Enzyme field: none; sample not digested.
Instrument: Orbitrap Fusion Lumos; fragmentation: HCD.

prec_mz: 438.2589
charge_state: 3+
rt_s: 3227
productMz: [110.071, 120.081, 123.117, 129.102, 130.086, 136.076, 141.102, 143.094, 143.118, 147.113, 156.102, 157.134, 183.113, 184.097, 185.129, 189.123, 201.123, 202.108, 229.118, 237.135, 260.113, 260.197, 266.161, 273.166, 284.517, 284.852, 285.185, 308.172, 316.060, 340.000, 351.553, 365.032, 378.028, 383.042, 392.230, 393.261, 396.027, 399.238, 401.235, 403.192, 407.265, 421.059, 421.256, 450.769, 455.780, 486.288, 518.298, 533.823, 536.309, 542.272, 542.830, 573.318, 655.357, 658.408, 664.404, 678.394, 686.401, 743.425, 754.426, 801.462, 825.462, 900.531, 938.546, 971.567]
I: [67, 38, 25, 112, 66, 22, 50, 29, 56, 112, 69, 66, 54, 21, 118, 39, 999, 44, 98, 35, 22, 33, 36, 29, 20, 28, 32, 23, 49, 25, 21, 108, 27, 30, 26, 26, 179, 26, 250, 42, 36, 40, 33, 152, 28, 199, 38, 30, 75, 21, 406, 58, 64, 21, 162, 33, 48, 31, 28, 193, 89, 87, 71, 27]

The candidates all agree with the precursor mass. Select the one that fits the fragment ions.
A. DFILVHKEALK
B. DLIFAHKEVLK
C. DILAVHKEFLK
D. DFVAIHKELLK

Option C. Matched ions (b and y): 2 for A, 7 for B, 13 for C and 2 for D.

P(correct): 0.99
Ions assigned: 147.11 [y1+], 260.20 [y2+], 407.27 [y3+], 536.31 [y4+], 664.40 [y5+], 801.46 [y6+], 401.24 [y6++], 900.53 [y7+], 450.77 [y7++], 971.57 [y8+], 486.29 [y8++], 542.83 [y9++], 229.12 [b2+], 129.10 [y1-H2O+], 130.09 [y1-NH3+], 518.30 [y4-H2O+], 392.23 [y6-H2O++], 533.82 [y9-H2O++], 201.12 [a2+], 157.13 [internal LA-CO], 185.13 [internal LA], 237.14 [internal VH], 266.16 [internal HK], 308.17 [internal AVH], 421.26 [internal LAVH], 542.27 [internal HKEF], 110.07 [Imm-H], 120.08 [Imm-F]